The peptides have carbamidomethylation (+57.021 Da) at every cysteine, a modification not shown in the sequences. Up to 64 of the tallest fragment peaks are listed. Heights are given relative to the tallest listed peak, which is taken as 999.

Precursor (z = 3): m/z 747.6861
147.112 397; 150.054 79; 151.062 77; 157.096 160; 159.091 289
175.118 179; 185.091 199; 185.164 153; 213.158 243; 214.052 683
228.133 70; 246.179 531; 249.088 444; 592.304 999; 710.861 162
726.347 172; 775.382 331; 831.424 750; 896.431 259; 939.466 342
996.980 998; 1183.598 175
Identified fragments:
147.112 → y1
159.091 → immonium W
185.091 → b2-CH4SO
246.179 → y2
249.088 → b2
710.861 → y12++
726.347 → precursor-CH4SO+++
775.382 → y13++
939.466 → y16++
996.980 → y17++
Match: TM[Oxidation]DSQIEGRPSADYLWEVK
Confidence: 90%
Other contenders: none
Monoisotopic mass: 2240.0419 Da | Precursor error: -2.4 ppm | Neutral mass: 2240.036 Da | Stretches of unproven order: T1-M2, S4-I6, G8-E17

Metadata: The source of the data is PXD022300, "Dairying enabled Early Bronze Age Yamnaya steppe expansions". Sample details: organism: Homo sapiens; material: dental calculus (ancient). Digestion of the proteins employed trypsin. Tandem mass spectra were obtained on Q Exactive HF.